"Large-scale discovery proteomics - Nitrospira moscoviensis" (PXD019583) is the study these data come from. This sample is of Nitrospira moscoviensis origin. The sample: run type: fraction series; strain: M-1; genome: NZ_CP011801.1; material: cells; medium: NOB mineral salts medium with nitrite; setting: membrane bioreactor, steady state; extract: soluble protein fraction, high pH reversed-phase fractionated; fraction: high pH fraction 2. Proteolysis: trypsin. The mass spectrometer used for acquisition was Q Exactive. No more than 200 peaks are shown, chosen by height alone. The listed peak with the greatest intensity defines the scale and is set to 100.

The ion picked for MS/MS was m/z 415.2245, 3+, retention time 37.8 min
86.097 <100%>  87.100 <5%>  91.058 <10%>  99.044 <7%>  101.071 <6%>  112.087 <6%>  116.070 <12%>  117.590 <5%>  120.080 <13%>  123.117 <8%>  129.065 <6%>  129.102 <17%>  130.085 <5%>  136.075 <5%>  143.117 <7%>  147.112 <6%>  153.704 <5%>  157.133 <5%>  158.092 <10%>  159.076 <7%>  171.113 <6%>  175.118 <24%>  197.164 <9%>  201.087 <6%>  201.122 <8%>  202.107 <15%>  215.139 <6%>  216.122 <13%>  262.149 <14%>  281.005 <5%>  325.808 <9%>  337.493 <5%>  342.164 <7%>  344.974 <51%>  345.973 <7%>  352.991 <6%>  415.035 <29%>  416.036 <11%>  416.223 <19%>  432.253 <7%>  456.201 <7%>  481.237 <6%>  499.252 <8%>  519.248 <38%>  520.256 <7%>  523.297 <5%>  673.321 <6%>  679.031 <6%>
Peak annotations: 175.118 = y1+ +R; 262.149 = y2+ +S; 519.248 = y5+ +GAE; 499.252 = b5+; 158.092 = y1-NH3+; 481.237 = b5-H2O+; 101.071 = a1+; 129.065 = internal GA; 143.117 = internal AV-CO; 171.113 = internal AV; 201.087 = internal AE; 86.097 = L/I immonium; 112.087 = R-NH3 immonium; 87.100 = L/I immonium isotope
Best hit: QAEAVLIGAESR 0.90
Matched intensity: 41%; Bond coverage: 4 of 11; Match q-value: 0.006; Neutral mass: 1242.652 Da; Order taken from the database: Q1-V5, G8-E10